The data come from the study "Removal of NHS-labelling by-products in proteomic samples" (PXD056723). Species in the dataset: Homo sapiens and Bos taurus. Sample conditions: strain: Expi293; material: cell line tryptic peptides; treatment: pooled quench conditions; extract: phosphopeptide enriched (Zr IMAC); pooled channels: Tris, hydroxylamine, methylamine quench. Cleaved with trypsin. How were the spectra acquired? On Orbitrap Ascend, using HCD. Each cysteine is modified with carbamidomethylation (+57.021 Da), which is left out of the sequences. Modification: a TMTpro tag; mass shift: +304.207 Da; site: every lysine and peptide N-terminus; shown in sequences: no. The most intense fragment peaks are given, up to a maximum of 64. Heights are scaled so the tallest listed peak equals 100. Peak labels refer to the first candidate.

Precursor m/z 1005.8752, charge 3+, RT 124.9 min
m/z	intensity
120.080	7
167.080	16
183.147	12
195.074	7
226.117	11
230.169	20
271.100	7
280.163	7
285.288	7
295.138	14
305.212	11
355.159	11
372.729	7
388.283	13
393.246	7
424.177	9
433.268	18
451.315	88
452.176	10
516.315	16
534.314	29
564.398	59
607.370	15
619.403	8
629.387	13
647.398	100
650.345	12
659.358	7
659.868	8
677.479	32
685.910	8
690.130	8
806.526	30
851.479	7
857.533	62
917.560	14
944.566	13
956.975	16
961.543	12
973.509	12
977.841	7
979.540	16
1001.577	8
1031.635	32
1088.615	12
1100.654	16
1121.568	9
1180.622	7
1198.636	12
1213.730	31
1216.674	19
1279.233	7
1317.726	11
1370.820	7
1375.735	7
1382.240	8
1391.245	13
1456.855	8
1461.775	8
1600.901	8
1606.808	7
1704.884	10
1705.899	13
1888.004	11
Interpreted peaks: 451.315 y1 +K, 564.398 y2 +L, 677.479 y3 +L, 806.526 y4 +E, 1031.635 y6 +PQ, 516.315 y6(2+), 1198.636 y7 +S[+79.9663], 433.268 b1 +Q, 534.314 b2 +T, 647.398 b3 +L, 857.533 b5 +PI, 944.566 b6 +S, 1001.577 b7 +G, 1088.615 b8 +S, 1216.674 b9 +Q, 1317.726 b10 +T, 1461.775 b12 +GS, 1704.884 b15 +SGV, 917.560 y5-NH3, 1100.654 y7-H3PO4, 1180.622 y7-H2O, 1213.730 y8-H3PO4, 607.370 y8-H3PO4(2+), 1456.855 y11-H3PO4, 1600.901 y13-H3PO4, 851.479 y14-H3PO4(2+), 629.387 b3-H2O, 619.403 a3, 226.117 PQ internal, 355.159 PQE internal, 305.212 whole tag, 1705.899 b15 M+1
Peptide matches:
1. QTLPISGSQTGSSGVIS[+79.9663]PQELLK	0.99
Elemental formula: C116[13C]14H222N29[15N]4O45P | Error: -4.9 ppm | Explained intensity: 70% | Bond coverage: 17 of 22